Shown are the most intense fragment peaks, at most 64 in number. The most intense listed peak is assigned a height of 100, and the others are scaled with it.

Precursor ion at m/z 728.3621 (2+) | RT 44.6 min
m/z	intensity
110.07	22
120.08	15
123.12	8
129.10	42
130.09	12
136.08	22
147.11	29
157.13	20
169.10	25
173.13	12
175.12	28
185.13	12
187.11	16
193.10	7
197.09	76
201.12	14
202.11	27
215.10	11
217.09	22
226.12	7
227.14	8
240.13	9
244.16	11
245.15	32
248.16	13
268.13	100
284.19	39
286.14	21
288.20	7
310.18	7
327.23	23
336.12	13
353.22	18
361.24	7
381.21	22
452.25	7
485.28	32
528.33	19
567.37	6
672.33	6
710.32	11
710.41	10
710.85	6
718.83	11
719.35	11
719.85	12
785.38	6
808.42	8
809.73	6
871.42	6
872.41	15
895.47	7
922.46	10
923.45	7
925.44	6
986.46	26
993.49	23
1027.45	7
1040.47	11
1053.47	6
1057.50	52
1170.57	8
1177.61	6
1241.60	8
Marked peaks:
y(1) +K	147.11
y(2) +T	248.16
y(3) +L	361.24
y(6) +M(+15.99)NY	785.38
y(7) +S	872.41
y(8) +N	986.46
y(9) +A	1057.50
y(10) +I	1170.57
b(2) +(+42.01)-TA	215.10
b(3) +A	286.14
y(1)-H2O	129.10
y(1)-NH3	130.09
y(7)-CH4SO	808.42
y(8)-CH4SO	922.46
y(9)-CH4SO	993.49
y(9)-NH3	1040.47
b(2)-H2O	197.09
b(3)-H2O	268.13
b(4)-H2O	381.21
b(5)-H2O	452.25
a(2)	187.11
parent-H2O(2+)	719.35
parent-NH3(2+)	719.85
int. AI-CO	157.13
int. AI	185.13
Imm-Y	136.08
Peptide matches:
#1 (+42.01)-TAAIANSM(+15.99)NYLTK (prob. 0.60)
#2 anything else (prob. 0.40)
Measured neutral mass: 1454.710 Da

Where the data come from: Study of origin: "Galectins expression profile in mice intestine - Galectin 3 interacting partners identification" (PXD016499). The biological material was derived from Mus musculus. Experimental condition: strain: C57BL/6; material: jejunum enterocytes. Proteolysis: trypsin. Fragmentation was carried out by HCD.